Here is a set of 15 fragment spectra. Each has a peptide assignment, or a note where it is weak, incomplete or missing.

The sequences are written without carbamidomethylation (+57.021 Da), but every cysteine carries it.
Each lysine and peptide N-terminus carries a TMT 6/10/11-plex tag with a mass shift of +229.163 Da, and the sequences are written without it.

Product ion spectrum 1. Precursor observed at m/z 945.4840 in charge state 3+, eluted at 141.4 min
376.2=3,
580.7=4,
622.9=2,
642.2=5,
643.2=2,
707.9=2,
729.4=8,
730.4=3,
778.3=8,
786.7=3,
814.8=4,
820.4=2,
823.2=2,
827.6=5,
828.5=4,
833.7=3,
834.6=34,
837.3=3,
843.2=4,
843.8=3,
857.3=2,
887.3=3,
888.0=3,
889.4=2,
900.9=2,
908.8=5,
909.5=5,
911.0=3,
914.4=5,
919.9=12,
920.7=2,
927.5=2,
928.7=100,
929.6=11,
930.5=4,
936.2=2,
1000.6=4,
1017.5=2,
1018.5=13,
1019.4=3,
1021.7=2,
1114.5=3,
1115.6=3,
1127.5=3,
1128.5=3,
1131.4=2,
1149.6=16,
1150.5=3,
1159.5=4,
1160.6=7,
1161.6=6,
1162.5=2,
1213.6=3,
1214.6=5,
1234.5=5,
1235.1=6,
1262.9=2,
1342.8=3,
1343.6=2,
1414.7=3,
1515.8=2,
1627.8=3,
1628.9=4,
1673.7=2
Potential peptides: {"NDIEEQETLLGTIMPEEESAK": "90%"}
Modifications: only the fixed ones
Chemical formula: C115[13C]8H202N26[15N]2O45S
Precursor mass error: -0.2 ppm
Protein's organism: Homo sapiens
Precursor neutral mass: 2833.430 Da
Identified fragments:
376.2 y1
707.9 b10^2
834.6 b13-H2O^2
1000.6 y7-H2O
1018.5 y7
1019.4 y7 iso1
1149.6 y8
1150.5 y8 iso1
1414.7 b10
1515.8 y12-H2O
1628.9 y13-H2O

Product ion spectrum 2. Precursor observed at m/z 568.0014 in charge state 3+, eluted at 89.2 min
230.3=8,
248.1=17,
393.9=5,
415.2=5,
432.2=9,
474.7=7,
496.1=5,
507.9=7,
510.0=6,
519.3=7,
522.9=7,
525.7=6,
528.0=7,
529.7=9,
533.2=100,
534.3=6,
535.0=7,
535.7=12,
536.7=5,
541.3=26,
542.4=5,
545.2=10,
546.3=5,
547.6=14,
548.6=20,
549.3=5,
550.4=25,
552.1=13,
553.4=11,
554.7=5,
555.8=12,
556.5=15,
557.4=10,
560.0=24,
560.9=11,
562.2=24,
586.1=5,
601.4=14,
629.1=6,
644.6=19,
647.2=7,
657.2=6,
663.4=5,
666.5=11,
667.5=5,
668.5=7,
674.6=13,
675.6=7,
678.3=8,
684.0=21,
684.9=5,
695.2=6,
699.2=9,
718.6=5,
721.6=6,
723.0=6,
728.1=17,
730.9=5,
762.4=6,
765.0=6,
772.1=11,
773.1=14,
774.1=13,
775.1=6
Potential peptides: no reliable match
Precursor neutral mass: 1700.982 Da

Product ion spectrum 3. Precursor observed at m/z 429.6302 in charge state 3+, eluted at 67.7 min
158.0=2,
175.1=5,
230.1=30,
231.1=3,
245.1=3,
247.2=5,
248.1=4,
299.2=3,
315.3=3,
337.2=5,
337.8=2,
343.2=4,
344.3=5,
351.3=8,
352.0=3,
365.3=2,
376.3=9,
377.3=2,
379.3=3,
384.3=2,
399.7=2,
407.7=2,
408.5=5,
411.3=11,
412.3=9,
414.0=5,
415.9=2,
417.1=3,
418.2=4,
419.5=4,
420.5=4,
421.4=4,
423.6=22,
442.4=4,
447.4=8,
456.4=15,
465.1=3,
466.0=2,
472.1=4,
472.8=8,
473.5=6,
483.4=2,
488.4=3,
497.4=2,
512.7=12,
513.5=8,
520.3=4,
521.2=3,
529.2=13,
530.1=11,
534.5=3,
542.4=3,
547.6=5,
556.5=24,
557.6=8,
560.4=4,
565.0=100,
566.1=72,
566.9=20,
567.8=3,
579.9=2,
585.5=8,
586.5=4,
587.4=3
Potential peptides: no peptide assigned
Precursor neutral mass: 1285.869 Da

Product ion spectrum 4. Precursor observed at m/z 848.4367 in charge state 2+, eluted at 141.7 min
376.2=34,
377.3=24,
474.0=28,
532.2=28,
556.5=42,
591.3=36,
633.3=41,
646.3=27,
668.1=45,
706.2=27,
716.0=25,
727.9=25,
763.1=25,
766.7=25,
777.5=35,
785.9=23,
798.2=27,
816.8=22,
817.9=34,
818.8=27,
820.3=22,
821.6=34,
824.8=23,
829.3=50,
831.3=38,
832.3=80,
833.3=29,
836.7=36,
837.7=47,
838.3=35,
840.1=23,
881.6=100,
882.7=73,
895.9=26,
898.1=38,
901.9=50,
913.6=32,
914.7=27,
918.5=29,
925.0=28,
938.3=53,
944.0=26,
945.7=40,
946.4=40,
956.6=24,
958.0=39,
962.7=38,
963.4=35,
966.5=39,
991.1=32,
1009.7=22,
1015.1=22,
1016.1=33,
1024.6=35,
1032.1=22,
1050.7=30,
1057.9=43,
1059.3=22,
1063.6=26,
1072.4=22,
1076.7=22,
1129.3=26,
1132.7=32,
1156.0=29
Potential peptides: unassigned
Precursor neutral mass: 1694.859 Da

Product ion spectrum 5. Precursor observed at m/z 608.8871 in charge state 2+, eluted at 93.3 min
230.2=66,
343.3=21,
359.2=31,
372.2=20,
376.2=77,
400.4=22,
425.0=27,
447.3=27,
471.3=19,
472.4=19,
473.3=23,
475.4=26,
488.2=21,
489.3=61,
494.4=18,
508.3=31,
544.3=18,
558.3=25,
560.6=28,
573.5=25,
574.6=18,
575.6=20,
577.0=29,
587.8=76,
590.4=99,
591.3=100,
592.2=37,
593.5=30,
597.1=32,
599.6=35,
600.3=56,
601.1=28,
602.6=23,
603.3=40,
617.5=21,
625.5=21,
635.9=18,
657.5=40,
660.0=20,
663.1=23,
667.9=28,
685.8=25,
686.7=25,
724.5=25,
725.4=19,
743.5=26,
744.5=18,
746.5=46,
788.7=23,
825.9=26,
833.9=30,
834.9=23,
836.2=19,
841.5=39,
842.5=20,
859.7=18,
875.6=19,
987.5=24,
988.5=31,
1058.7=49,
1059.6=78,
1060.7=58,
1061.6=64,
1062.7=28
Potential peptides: no confident match
Precursor neutral mass: 1215.760 Da

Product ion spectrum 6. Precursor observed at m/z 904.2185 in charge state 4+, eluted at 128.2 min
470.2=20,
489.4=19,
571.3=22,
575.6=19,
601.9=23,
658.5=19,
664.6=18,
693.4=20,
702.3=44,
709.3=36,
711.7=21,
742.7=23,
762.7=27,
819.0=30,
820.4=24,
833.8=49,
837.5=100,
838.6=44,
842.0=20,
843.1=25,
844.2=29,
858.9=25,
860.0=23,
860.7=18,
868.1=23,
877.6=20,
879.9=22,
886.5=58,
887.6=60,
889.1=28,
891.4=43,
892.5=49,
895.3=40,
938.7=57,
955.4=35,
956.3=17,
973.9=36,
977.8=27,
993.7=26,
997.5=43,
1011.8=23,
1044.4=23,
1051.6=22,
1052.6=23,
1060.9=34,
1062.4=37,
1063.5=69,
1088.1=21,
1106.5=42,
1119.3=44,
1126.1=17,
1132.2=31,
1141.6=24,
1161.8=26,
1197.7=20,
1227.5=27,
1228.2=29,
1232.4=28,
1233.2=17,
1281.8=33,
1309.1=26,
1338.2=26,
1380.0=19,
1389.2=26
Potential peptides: not identified
Precursor neutral mass: 3612.845 Da

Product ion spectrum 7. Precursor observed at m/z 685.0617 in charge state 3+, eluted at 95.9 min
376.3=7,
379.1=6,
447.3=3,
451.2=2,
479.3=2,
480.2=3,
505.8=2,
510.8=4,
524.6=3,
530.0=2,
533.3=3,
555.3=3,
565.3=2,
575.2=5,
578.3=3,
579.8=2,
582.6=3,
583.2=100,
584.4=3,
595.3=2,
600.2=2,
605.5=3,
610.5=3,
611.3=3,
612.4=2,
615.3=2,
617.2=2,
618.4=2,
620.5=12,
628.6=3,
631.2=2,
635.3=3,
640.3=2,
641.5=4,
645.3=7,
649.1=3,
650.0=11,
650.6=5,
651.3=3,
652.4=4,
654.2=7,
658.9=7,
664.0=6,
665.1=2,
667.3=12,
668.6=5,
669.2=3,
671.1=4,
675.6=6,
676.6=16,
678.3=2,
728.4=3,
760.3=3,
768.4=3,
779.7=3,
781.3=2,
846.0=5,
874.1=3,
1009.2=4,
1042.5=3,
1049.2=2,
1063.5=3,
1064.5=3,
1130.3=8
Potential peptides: unassigned
Precursor neutral mass: 2052.163 Da

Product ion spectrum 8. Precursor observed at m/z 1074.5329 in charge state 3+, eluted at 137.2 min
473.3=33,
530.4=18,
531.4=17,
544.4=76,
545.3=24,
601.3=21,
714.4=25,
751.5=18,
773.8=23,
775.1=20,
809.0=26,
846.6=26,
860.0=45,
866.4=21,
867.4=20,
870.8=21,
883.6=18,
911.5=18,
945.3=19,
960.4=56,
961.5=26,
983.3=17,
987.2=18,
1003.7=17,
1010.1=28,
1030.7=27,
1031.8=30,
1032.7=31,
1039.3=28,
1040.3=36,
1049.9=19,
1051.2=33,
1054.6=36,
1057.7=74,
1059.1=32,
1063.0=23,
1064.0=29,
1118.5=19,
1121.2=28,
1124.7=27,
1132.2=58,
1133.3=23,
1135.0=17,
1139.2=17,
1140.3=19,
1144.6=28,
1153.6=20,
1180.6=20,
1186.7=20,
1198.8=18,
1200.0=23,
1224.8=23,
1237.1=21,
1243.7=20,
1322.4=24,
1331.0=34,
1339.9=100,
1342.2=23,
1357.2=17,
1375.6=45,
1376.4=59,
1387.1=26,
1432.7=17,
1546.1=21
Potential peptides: no confident match
Precursor neutral mass: 3220.577 Da

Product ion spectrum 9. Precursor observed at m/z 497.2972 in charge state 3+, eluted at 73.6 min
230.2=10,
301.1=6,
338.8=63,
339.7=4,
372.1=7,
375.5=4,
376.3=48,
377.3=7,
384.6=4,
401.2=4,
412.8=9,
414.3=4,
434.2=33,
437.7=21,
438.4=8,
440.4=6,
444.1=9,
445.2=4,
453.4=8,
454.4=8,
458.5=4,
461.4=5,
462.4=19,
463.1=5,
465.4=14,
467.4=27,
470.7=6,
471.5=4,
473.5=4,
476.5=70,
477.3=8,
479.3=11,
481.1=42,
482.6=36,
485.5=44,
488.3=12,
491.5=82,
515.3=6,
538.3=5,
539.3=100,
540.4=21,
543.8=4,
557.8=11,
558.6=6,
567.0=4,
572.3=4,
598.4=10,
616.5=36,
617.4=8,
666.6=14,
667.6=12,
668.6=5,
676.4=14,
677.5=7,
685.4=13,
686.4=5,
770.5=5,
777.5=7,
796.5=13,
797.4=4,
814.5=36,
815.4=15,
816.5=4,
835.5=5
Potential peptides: {"ALTTPTHYK": "98%"}
Modifications: only the fixed ones
Chemical formula: C63[13C]8H114N14[15N]2O18
Precursor mass error: -0.6 ppm
Protein's organism: Homo sapiens
Precursor neutral mass: 1488.870 Da
Identified fragments:
338.8 y3^2
376.3 y1
377.3 y1 iso1
414.3 b2
437.7 y5^2
467.4 b7-H2O^2
476.5 b7^2
479.3 y6-H2O^2
488.3 y6^2
491.5 prec-H2O^3
515.3 b3
539.3 y2
540.4 y2 iso1
557.8 b8^2
598.4 b4-H2O
616.5 b4
617.4 b4 iso1
676.4 y3
677.5 y3 iso1
777.5 y4
796.5 b6-H2O
797.4 b6-H2O iso1
814.5 b6
815.4 b6 iso1

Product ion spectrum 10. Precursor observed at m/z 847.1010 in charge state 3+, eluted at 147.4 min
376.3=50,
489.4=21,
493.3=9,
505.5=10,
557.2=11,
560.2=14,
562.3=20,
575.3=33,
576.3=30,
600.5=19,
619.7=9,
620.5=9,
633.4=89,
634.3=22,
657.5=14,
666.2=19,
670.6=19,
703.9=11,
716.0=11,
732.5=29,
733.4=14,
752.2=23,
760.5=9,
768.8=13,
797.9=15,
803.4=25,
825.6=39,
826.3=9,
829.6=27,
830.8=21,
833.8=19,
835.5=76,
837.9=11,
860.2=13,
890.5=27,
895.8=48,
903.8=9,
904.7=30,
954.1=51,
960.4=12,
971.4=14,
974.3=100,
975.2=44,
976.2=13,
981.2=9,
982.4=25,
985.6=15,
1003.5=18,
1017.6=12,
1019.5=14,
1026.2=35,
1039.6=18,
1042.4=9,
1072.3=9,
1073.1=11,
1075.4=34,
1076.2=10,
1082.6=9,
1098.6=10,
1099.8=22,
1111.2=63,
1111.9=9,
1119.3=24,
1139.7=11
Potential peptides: not identified
Precursor neutral mass: 2538.281 Da

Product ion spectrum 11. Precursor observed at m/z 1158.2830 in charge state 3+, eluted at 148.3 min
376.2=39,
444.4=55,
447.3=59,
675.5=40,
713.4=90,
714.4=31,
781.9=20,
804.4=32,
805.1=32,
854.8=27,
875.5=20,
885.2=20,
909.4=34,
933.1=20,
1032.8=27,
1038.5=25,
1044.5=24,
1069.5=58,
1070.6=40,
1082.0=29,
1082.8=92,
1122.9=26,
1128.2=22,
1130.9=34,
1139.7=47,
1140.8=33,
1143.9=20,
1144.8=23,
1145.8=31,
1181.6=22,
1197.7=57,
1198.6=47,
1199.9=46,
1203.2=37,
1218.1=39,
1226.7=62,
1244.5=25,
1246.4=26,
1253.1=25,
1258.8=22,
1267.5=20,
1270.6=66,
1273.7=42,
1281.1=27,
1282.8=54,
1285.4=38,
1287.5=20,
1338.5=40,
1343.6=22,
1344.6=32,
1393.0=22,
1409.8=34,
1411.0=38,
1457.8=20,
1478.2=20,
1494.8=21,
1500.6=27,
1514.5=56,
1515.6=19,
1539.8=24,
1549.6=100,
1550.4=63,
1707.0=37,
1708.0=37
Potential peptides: {"TLPGDPGSPTDVQLVTQQVIQCAYDIAK": "90%"}
Modifications: only the fixed ones
Chemical formula: C147[13C]8H252N36[15N]2O49S
Precursor mass error: -1.5 ppm
Protein's organism: Homo sapiens
Precursor neutral mass: 3471.827 Da
Identified fragments:
376.2 y1
444.4 b2
447.3 y2
675.5 y4
713.4 b5
714.4 b5 iso1
804.4 b14^2
909.4 y6
1032.8 b18^2
1069.5 y7
1070.6 y7 iso1
1082.0 b19^2
1197.7 y8
1198.6 y8 iso1
1267.5 b11
1273.7 b22-H2O^2
1282.8 b22^2
1409.8 y10
1494.8 b13
1549.6 b27^2
1707.0 b15
1708.0 b15 iso1

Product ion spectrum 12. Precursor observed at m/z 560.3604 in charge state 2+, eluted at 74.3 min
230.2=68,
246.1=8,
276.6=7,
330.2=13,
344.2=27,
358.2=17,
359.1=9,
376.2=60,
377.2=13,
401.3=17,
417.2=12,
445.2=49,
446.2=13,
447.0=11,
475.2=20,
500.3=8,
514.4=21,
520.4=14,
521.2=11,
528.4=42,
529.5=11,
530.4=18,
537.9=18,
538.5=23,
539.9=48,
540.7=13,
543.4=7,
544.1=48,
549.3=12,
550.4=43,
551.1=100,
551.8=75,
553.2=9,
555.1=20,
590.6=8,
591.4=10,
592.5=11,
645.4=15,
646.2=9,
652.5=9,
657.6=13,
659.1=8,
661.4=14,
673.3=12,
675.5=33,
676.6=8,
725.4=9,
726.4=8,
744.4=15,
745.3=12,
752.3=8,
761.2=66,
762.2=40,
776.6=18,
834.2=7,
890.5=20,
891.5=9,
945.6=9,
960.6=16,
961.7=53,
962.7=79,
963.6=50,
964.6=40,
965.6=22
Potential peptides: not identified
Precursor neutral mass: 1118.706 Da

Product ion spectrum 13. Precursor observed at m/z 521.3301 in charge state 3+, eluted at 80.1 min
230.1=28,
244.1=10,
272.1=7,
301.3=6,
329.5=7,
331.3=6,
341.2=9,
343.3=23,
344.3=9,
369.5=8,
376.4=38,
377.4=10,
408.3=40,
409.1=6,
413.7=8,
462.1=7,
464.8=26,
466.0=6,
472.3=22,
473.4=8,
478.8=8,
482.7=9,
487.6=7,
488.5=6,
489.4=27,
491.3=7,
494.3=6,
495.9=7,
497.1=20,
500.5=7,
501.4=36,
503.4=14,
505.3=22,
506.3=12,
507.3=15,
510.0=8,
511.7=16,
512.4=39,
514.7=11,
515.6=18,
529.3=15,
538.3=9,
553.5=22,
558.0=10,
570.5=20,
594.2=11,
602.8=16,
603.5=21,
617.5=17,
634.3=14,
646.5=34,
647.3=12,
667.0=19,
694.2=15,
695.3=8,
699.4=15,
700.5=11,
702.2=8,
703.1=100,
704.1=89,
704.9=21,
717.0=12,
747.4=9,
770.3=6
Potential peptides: {"VKELEEK": "85%"}
Modifications: only the fixed ones
Chemical formula: C62[13C]12H127N12[15N]3O20
Precursor mass error: -0.7 ppm
Precursor neutral mass: 1560.968 Da
Identified fragments:
301.3 a1
376.4 y1
377.4 y1 iso1
408.3 b3^2
464.8 b4^2
505.3 y2
515.6 prec-H2O^3
529.3 b5^2
634.3 y3
747.4 y4

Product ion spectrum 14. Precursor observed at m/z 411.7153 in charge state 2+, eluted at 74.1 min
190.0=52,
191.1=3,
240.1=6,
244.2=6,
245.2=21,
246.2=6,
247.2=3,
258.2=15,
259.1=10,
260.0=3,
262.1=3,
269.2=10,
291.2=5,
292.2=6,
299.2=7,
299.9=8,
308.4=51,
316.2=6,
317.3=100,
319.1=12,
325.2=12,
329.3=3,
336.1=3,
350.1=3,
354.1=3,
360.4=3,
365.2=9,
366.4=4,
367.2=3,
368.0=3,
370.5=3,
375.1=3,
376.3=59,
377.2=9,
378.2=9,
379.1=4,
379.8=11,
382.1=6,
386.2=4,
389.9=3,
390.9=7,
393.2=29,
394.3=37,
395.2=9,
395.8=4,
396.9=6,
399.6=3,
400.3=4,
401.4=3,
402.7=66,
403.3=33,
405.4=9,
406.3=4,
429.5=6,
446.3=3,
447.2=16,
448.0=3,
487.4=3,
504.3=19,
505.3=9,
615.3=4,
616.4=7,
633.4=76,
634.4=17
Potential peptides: no peptide assigned
Precursor neutral mass: 821.416 Da

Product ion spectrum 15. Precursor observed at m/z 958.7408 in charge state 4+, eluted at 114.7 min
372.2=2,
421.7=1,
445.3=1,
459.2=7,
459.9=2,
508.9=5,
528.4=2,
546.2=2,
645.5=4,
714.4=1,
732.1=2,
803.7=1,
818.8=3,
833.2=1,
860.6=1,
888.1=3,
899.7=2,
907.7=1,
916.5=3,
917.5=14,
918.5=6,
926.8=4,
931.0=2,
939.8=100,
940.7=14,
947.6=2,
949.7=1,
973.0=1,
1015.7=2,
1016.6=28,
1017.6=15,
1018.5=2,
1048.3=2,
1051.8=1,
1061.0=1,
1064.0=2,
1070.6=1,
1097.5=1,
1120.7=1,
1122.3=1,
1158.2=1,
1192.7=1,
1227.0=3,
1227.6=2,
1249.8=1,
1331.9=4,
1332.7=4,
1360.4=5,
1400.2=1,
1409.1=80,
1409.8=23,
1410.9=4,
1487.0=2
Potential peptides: no reliable match
Precursor neutral mass: 3830.934 Da

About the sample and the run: Derived from Homo sapiens. Proteins were digested with trypsin. Spectra were acquired by CID fragmentation; the instrument was Orbitrap Fusion. Fragment m/z values are accurate only to about 0.5.